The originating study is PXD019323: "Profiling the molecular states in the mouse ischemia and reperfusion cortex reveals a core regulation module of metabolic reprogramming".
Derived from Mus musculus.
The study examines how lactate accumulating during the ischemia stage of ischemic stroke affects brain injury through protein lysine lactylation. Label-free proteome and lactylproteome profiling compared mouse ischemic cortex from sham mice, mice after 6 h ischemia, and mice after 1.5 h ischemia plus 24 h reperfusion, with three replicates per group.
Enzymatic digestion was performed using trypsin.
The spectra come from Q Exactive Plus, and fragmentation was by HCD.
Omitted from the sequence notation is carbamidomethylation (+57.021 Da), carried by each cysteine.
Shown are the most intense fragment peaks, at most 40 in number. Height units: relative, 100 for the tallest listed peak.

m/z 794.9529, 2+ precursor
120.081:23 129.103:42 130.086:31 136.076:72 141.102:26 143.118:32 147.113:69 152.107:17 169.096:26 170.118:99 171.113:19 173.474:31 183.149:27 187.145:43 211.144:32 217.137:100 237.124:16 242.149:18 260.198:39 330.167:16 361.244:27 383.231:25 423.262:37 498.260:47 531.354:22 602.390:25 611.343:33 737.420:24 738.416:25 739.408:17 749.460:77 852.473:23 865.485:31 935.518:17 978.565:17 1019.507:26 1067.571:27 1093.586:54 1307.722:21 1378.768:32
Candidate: LPAK(hib)DIQTNVYIK (confidence 0.90)
Modified residues: hydroxyisobutyrylation on K4
Molecular formula: C73H121N17O22
Theoretical neutral mass: 1587.8872 Da
Precursor mass error: +2.5 ppm
Bonds covered: 11 of 12
Measured neutral mass: 1587.891 Da
Annotated peaks: 129.10 (y(1)-H2O), 130.09 (y(1)-NH3), 136.08 (imm. Y), 141.10 (int(PA-CO)), 147.11 (y(1)), 169.10 (int(PA)), 183.15 (a(2)), 211.14 (b(2)), 242.15 (int(IQ)), 260.20 (y(2)), 330.17 (int(K(hib)D)), 383.23 (int(PAK(hib))), 423.26 (y(3)), 498.26 (int(PAK(hib)D)), 611.34 (b(5)), 737.42 (y(6)), 738.42 (y(12)++), 852.47 (b(7)), 865.49 (y(7)), 935.52 (b(8)-H2O), 978.57 (y(8)), 1067.57 (b(9)), 1093.59 (y(9)), 1307.72 (y(10)), 1378.77 (y(11))